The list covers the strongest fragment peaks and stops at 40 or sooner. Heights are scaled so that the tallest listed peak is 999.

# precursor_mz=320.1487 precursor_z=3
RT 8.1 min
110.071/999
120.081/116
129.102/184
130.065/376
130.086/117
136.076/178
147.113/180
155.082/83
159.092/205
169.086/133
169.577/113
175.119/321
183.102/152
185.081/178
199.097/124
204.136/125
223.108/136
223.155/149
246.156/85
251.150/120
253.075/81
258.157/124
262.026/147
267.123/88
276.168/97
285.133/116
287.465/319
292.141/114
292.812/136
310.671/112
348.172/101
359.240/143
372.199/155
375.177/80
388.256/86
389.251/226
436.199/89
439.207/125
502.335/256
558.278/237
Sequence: QAHWNM[+15.9949]R [80%]; alternatively anything else [20%]
Measured neutral mass: 957.424 Da
Fragment assignments:
ion	m/z
imm H	110.071
y_1	175.119
y_4-CH4SO	558.278
imm W	159.092
y_3-CH4SO	372.199
b_3^2	169.086
y_2-CH4SO	258.157
y_3	436.199

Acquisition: The digest was prepared with trypsin. Instrument: Orbitrap Exploris 480, HCD.